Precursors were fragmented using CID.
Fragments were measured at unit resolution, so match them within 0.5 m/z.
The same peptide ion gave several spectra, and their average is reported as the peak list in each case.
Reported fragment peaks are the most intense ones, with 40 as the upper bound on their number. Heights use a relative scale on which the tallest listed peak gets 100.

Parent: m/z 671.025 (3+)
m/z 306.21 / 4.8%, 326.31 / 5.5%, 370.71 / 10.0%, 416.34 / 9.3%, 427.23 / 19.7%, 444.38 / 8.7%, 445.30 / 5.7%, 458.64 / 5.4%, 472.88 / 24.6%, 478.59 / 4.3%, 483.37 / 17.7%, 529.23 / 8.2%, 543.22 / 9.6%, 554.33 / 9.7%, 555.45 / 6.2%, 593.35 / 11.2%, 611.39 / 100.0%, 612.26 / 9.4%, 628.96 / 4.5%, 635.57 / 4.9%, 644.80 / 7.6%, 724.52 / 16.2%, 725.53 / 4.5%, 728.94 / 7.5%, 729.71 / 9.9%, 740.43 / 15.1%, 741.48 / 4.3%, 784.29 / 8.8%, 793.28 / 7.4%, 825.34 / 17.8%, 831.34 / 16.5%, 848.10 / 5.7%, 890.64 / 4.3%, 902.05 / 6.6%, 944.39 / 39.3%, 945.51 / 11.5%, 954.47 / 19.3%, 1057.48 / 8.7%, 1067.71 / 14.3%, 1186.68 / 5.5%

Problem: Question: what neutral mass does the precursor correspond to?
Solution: 2010.053 Da. Working: subtract the proton mass 1.00728 from the m/z, then multiply by 3.

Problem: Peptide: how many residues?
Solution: The peptide is 17 residues long.

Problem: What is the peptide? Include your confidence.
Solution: [+229.1629]-VDVQC[+57.0215]ILETLGAGHGGR
Confidence: secure, 99%

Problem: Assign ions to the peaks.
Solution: y7 = 611.39, b6 = 944.39, b6++ = 472.88, y10 = 954.47, y9 = 825.34, y5 = 483.37, b5 = 831.34, y8 = 724.52, y11 = 1067.71, b6 isotope = 945.51, y7-H2O = 593.35, b11++ = 729.71, y6 = 554.33, b3 = 543.22, y7 isotope = 612.26, a2 or b5++ = 416.34, y15++ or b13-H2O++ = 784.29, b7 = 1057.48, b2 = 444.38, b8 = 1186.68, b9-H2O++ = 635.57, y7++ = 306.21, y8 isotope = 725.53, b15++ = 890.64

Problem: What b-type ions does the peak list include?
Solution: b2, b3, b5, b6, b7, b8, b11 and b15.

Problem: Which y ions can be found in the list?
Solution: y5, y6, y7, y8, y9, y10 and y11.

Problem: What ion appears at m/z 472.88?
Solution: The ion b6++ accounts for m/z 472.88: the first 6 residues (VDVQCI), charge 2+.